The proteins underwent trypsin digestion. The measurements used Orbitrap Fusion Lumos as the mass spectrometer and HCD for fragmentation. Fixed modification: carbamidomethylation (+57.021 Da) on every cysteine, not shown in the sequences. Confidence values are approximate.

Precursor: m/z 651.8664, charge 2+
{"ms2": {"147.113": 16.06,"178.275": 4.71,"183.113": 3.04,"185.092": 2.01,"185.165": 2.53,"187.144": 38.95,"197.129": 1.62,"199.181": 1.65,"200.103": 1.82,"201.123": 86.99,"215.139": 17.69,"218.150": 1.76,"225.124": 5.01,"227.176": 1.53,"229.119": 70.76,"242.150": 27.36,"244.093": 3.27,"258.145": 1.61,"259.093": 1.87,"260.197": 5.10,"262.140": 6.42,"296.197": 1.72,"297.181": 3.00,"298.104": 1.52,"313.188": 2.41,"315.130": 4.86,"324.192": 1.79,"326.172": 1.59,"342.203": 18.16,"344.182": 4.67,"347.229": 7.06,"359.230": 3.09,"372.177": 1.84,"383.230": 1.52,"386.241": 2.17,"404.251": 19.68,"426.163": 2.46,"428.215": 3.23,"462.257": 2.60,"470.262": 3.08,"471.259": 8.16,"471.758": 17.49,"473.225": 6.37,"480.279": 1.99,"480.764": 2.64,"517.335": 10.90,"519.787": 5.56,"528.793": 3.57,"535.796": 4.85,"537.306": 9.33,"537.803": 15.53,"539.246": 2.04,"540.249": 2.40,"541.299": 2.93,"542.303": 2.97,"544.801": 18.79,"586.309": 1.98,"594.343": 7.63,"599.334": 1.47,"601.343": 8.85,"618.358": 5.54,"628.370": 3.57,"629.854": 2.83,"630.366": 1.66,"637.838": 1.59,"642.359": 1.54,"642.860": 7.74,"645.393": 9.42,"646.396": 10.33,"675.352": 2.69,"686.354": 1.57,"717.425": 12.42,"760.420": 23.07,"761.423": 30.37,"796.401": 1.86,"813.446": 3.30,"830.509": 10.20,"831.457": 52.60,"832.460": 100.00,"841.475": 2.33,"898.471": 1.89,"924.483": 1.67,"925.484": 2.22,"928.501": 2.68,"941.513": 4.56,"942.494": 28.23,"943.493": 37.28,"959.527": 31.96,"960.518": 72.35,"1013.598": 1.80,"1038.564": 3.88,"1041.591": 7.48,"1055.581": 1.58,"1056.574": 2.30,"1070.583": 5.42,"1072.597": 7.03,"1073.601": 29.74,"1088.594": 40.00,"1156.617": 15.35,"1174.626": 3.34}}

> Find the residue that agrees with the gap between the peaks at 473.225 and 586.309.
Delta = 113.084; match: leucine or isoleucine (L/I) (residue mass 113.084).

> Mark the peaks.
{"y1": 147.113, "y2": 262.140, "y4": 462.257, "y5": 618.358, "y6": 717.425, "y7": 830.509, "y8^2+": 480.279, "y9": 1088.594, "y9^2+": 544.801, "y10^2+": 601.343, "b2": 215.139, "b3": 344.182, "b4": 473.225, "b5": 586.309, "b7": 841.475, "b9": 1041.591, "b10": 1156.617, "y9-H2O": 1070.583, "y9-H2O^2+": 535.796, "b2-H2O": 197.129, "b3-H2O": 326.172, "a2": 187.144, "a9": 1013.598, "prec-H2O^2+": 642.860, "internal LEE": 372.177}

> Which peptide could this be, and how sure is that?
TLEEIVRSLDK
Reliability: very high
Probable co-eluting peptide: DLLQADQLGSLK [z=2] - b2 229.119, y2 260.197, b3 342.203, y3 347.229, y4 404.251, b4 470.262, y5 517.335, b5 541.299, y6 645.393, y7 760.420, y8 831.457, y10 1072.597